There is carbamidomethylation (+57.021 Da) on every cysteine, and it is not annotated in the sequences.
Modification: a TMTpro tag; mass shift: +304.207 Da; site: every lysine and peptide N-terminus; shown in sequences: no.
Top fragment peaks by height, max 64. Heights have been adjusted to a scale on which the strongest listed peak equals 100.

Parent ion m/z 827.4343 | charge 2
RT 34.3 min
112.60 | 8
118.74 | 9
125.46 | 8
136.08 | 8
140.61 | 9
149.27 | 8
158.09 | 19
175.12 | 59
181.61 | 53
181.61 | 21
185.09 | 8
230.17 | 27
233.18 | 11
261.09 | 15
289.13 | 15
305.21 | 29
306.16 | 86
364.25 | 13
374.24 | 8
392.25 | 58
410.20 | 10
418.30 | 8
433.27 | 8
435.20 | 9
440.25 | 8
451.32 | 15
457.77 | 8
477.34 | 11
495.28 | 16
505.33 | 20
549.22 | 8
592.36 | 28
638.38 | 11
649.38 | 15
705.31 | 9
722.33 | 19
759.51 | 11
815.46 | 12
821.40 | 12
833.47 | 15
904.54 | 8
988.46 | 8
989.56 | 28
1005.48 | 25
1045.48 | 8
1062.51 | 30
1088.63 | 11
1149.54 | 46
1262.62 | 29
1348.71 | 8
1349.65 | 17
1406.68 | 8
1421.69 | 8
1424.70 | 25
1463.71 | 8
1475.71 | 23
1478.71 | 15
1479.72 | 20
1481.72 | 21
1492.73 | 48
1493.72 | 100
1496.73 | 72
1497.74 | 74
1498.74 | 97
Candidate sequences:
* SISGPSVGVMEMR | 0.99
Chemical formula: C63[13C]7H121N17[15N]2O22S2
Theoretical neutral mass: 1652.8551 Da
Error: -0.6 ppm
Share of listed intensity explained: 45%
Bonds covered: 11 of 12
Protein match: Nucleoporin NUP35 (NUP35, Q8NFH5)
Location: 53-65
Species: Homo sapiens
Precursor neutral mass: 1652.854 Da
Order not shown by the fragments: P5-S6
Interpreted peaks:
112.60 | 8 = ?
118.74 | 9 = ?
125.46 | 8 = ?
136.08 | 8 = ?
140.61 | 9 = ?
149.27 | 8 = ?
158.09 | 19 = y1-NH3
175.12 | 59 = y1
181.61 | 53 = ?
181.61 | 21 = ?
185.09 | 8 = internal PS
230.17 | 27 = ?
233.18 | 11 = ?
261.09 | 15 = internal ME
289.13 | 15 = y2-NH3
305.21 | 29 = whole tag
306.16 | 86 = y2
364.25 | 13 = a1
374.24 | 8 = ?
392.25 | 58 = b1
410.20 | 10 = ?
418.30 | 8 = ?
433.27 | 8 = ?
435.20 | 9 = y3
440.25 | 8 = internal PSVGV
451.32 | 15 = ?
457.77 | 8 = ?
477.34 | 11 = a2
495.28 | 16 = ?
505.33 | 20 = b2
549.22 | 8 = y4-NH3
592.36 | 28 = b3
638.38 | 11 = ?
649.38 | 15 = b4
705.31 | 9 = y6-NH3
722.33 | 19 = y6
759.51 | 11 = ?
815.46 | 12 = b6-H2O
821.40 | 12 = y7
833.47 | 15 = b6
904.54 | 8 = ?
988.46 | 8 = y9-NH3
989.56 | 28 = b8
1005.48 | 25 = y9
1045.48 | 8 = y10-NH3
1062.51 | 30 = y10
1088.63 | 11 = b9
1149.54 | 46 = y11
1262.62 | 29 = y12
1348.71 | 8 = b11
1349.65 | 17 = ?
1406.68 | 8 = ?
1421.69 | 8 = ?
1424.70 | 25 = ?
1463.71 | 8 = ?
1475.71 | 23 = ?
1478.71 | 15 = ?
1479.72 | 20 = ?
1481.72 | 21 = ?
1492.73 | 48 = ?
1493.72 | 100 = ?
1496.73 | 72 = ?
1497.74 | 74 = ?
1498.74 | 97 = ?

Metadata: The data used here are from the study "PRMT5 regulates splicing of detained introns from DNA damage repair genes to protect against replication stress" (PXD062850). Organism(s): Homo sapiens. Experimental condition: material: Merkel cell carcinoma cells. Cleaved with trypsin. Instrument: Orbitrap Eclipse; fragmentation: HCD.